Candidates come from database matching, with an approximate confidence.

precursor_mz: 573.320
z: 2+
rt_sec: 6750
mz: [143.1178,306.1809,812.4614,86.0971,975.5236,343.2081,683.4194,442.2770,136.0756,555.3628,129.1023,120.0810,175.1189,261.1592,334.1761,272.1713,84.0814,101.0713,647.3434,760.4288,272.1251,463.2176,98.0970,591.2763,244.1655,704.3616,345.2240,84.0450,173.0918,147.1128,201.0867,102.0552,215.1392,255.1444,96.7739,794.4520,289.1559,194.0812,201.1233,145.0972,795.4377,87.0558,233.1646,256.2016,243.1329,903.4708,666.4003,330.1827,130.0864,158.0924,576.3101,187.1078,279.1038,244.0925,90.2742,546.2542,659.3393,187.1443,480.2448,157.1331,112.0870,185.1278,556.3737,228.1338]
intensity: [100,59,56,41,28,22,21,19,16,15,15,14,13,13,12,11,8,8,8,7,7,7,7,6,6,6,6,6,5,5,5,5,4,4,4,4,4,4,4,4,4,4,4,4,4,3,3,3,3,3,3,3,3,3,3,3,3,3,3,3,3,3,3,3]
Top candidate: [Carbamidomethyl]-LYEQLVAPR
Assignment confidence: 85%
Next best: anything else (15%)
Modified residues: carbamidomethylation on the N-terminus
Formula: C52H84N14O15
Intensity explained: 71%
Bonds covered: 8 of 8
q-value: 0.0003
Neutral mass: 1144.625 Da
Residues the ladder does not order: none
Labelled peaks:
* 84.0450 = imm E-H2O
* 86.0971 = imm L/I
* 101.0713 = imm Q
* 102.0552 = imm E
* 112.0870 = imm R-NH3
* 136.0756 = imm Y
* 143.1178 = a1
* 158.0924 = y1-NH3
* 175.1189 = y1
* 255.1444 = y2-NH3
* 272.1713 = y2
* 306.1809 = a2
* 334.1761 = b2
* 343.2081 = y3
* 442.2770 = y4
* 463.2176 = b3
* 555.3628 = y5
* 591.2763 = b4
* 683.4194 = y6
* 704.3616 = b5
* 794.4520 = y7-H2O
* 795.4377 = y7-NH3
* 812.4614 = y7
* 975.5236 = y8

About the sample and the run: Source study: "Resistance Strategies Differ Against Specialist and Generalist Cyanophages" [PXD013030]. Experimental condition: organism: Synechococcus; treatment: cyanophage infection. Proteins were digested with trypsin. For these measurements the instrument was Q Exactive and fragmentation was done by HCD.